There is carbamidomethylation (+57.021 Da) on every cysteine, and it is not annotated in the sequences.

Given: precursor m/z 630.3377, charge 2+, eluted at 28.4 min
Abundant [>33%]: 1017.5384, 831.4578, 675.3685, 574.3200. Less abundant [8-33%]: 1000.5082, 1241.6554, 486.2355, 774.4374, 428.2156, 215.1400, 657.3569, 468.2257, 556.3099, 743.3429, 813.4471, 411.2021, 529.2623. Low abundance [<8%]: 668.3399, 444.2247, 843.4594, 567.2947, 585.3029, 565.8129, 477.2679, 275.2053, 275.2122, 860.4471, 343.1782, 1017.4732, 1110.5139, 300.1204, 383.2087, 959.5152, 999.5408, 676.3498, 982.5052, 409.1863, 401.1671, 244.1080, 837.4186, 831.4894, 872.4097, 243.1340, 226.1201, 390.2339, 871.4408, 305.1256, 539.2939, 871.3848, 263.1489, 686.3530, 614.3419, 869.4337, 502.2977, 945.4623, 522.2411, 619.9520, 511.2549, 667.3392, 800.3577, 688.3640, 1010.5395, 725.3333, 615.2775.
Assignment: EIWGVTPSDKK (99%)
Molecular formula: C57H90N14O18
Monoisotopic mass: 1258.6558 Da
Intensity explained: 79%
Bond coverage: 9 of 10
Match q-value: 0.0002
Observed mass: 1258.661 Da
Assigned peaks: 275.21: y2, 390.23: y3, 477.27: y4, 574.32: y5, 675.37: y6, 774.44: y7, 831.46: y8, 1017.54: y9, 565.81: y10(2+), 243.13: b2, 486.24: b4, 585.30: b5, 686.35: b6, 556.31: y5-H2O, 657.36: y6-H2O, 813.45: y8-H2O, 1000.51: y9-NH3, 411.20: b3-H2O, 468.23: b4-H2O, 567.29: b5-H2O, 668.34: b6-H2O, 215.14: a2, 244.11: int WG, 300.12: int PSD, 343.18: int WGV, 401.17: int TPSD, 428.22: int PSDK, 444.22: int WGVT

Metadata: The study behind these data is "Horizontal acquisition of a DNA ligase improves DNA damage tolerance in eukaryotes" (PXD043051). The sample originates from Adineta vaga. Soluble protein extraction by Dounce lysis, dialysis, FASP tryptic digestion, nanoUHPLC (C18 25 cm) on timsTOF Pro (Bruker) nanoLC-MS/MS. Sample details: material: whole animal soluble protein extract. enzyme=trypsin. The mass spectrometer was timsTOF Pro.